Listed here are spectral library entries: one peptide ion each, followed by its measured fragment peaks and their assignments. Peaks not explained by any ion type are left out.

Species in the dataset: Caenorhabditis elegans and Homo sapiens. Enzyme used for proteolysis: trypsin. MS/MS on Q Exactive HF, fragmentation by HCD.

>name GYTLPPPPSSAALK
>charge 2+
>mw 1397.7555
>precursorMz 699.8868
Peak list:
129.102 (34) y1-H2O
130.087 (21) y1-NH3
136.076 (31) Imm-Y
147.113 (35) y1
187.145 (61) TL-CO internal
193.097 (28) a2
195.113 (14) PP internal
197.129 (10) TL-H2O internal
215.139 (27) TL internal
221.092 (48) b2
304.129 (98) b3-H2O
322.140 (64) b3
385.724 (36) y8 2+
389.218 (12) PPPP internal
417.216 (10) b4-H2O
434.251 (43) y9 2+
482.777 (59) y10 2+
673.391 (11) y7
770.442 (60) y8
867.496 (44) y9
964.548 (100) y10
Reliability: confident

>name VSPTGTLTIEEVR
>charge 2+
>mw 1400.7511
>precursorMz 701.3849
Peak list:
102.056 (46) Imm-E
159.113 (30) a2
169.097 (26) b2-H2O
175.119 (100) y1
187.108 (34) b2
274.186 (32) y2
599.326 (27) y11-H2O 2+
608.336 (40) y11 2+
746.406 (59) y6
859.491 (39) y7
1017.561 (84) y9
1118.612 (55) y10
1215.649 (28) y11
Reliability: confident

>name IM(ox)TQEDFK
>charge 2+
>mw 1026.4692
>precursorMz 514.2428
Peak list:
74.061 (8) Imm-T
84.045 (12) Imm-E-H2O
84.081 (27) Imm-K-NH3
86.097 (100) Imm-L/I
101.072 (11) Imm-Q
102.056 (11) Imm-E
120.081 (16) Imm-F
129.103 (37) y1-H2O
130.087 (19) y1-NH3
147.113 (38) y1
197.129 (9) b2-CH4SO
294.183 (19) y2
409.216 (9) y3
767.360 (11) y6
850.396 (6) y7-CH4SO
Reliability: confident